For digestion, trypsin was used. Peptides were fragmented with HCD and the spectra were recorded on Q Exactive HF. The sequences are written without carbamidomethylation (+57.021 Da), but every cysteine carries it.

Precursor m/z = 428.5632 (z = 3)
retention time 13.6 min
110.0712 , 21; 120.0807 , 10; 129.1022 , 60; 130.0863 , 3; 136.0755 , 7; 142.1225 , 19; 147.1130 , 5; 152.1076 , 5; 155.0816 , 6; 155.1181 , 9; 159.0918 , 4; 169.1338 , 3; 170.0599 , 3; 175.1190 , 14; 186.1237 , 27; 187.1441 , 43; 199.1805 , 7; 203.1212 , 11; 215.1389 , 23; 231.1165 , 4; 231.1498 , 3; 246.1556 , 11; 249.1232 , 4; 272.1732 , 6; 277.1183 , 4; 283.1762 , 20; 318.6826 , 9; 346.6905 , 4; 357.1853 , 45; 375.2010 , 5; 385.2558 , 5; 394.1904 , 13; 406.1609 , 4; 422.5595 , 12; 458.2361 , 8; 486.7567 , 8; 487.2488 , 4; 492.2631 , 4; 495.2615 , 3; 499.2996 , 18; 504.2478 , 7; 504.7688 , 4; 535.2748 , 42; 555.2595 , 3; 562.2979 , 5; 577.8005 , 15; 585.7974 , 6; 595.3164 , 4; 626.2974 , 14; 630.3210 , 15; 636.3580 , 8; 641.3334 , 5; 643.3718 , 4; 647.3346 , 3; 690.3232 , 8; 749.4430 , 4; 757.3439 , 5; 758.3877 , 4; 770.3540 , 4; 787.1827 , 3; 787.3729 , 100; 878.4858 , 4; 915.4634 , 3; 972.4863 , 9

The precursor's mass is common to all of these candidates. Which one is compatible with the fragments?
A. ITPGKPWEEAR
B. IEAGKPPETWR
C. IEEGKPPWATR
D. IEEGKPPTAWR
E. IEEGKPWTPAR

A. Series b and y, matched ions: 14 for A, 2 for B, 3 for C, 2 for D and 3 for E.

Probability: 99%
Assigned peaks: 155.0816: internal PG, 159.0918: imm(W), 175.1190: y1+, 186.1237: internal GK, 187.1441: a2+, 215.1389: b2+, 246.1556: y2+, 283.1762: internal PGK, 357.1853: y3-H2O+, 375.2010: y3+, 394.1904: y6++, 422.5595: p-H2O+++, 458.2361: y7++, 486.7567: y8++, 504.2478: y4+, 535.2748: y9++, 585.7974: y10++, 690.3232: y5+, 770.3540: y6-NH3+, 787.3729: y6+, 915.4634: y7+, 972.4863: y8+